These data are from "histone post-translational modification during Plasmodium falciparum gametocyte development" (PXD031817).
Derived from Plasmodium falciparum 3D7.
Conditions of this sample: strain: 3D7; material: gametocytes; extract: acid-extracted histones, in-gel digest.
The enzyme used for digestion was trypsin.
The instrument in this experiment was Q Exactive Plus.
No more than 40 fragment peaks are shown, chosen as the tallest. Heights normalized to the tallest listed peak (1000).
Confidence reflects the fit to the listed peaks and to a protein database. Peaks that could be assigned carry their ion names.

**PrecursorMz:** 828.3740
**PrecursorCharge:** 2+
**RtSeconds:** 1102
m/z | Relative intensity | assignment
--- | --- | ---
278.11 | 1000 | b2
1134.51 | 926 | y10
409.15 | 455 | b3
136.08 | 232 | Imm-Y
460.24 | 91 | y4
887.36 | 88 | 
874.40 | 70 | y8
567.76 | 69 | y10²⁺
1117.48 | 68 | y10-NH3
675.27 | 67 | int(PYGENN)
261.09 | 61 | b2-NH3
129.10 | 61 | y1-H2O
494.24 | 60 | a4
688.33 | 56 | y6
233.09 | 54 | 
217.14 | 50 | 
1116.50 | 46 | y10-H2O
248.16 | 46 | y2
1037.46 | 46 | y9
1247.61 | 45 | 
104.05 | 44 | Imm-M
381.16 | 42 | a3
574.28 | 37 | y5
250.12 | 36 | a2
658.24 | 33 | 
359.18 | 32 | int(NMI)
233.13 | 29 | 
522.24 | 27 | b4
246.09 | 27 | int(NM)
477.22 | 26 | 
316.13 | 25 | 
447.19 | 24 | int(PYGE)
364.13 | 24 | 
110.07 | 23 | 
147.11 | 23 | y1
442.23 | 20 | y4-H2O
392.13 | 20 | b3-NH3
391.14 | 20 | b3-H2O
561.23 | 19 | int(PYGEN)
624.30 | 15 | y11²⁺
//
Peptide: YNMIPYGENNPDTK (secure)
Monoisotopic mass: 1654.7297 Da | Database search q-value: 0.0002 | From protein: ATP synthase-associated protein, putative (PF3D7_0611300, C6KSV8) | Organism: Plasmodium falciparum | Neutral mass: 1654.733 Da | Order not shown by the fragments: Y1-N2, G7-E8, P11-D12